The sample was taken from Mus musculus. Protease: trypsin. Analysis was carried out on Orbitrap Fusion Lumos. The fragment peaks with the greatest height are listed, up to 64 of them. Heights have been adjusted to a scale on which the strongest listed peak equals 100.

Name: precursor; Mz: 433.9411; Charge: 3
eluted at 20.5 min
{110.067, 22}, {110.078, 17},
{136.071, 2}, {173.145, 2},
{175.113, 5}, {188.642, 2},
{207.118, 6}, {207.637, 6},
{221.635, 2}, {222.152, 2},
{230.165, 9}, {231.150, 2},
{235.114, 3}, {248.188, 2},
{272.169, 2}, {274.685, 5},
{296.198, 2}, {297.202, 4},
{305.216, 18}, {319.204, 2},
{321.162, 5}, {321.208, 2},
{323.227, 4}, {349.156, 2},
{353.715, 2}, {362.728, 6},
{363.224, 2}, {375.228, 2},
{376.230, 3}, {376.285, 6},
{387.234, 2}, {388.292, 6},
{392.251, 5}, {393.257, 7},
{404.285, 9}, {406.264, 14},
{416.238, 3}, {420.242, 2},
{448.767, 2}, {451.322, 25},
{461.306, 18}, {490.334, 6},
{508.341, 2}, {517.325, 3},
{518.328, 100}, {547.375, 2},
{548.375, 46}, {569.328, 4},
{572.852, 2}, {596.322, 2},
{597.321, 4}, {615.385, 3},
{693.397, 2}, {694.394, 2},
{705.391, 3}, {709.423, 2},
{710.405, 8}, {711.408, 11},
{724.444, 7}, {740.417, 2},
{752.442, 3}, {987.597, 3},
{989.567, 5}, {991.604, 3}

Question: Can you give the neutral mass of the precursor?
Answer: 1298.801 Da, the result of (m/z minus 1.00728) times 3.

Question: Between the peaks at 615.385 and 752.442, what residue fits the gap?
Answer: Spacing 137.057 -> histidine (H), residue mass 137.059.

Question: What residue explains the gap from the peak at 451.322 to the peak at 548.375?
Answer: The residue matching the gap of 97.053 is proline (P), residue mass 97.053.

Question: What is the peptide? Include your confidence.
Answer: (+304.21)-VGGPHPK(+304.21), probability 0.99

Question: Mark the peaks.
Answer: 518.33 = b_3, 548.38 = y_2, 451.32 = y_1, 461.31 = b_2, 305.22 = cleaved tag, 404.29 = b_1, 724.44 = a_5, 490.33 = a_3, 752.44 = b_5, 615.39 = b_4, 448.77 = y_6++

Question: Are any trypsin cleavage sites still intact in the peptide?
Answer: Count: 0.

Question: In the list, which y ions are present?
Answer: y1, y2 and y6.